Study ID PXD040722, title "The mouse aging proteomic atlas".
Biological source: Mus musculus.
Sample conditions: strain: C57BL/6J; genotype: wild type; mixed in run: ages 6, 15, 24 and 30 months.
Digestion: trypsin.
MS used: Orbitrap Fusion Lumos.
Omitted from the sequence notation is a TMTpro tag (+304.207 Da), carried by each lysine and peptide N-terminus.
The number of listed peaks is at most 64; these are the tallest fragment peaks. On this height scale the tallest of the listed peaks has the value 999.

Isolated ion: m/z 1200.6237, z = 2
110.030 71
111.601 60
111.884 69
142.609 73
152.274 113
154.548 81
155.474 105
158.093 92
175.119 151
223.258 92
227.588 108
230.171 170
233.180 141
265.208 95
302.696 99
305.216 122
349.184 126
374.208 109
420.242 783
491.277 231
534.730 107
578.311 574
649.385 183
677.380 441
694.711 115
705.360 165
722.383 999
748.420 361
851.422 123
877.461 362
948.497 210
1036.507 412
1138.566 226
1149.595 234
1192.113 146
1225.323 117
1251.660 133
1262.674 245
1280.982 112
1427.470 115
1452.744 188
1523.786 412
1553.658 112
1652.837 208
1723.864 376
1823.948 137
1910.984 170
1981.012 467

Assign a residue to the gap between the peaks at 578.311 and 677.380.
The gap amounts to 99.069; the matching residue is valine (V) at residue mass 99.068.

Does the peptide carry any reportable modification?
Reportable modification: yes; oxidation to kynurenine on W8.

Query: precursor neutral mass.
2399.233 Da, which is the difference m/z − 1.00728 multiplied by 2.

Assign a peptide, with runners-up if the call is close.
DASVAEAW[+3.9949]LLGQEPYLSSR 90%

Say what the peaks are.
y1-NH3 at 158.093; y1 at 175.119; whole tag at 305.216; y3 at 349.184; int(PYL) at 374.208; b1 at 420.242; b2 at 491.277; b3 at 578.311; a4 at 649.385; b4 at 677.380; y6-NH3 at 705.360; y6 at 722.383; b5 at 748.420; y7 at 851.422; b6 at 877.461; b7 at 948.497; y9 at 1036.507; b8 at 1138.566; y10 at 1149.595; precursor-NH3(2+) at 1192.113; b9 at 1251.660; y11 at 1262.674; y12 at 1452.744; y13 at 1523.786; y14 at 1652.837; y15 at 1723.864; y18 at 1981.012

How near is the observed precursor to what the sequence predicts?
Calculation gives m/z 1200.6219, hence an error of +1.5 ppm.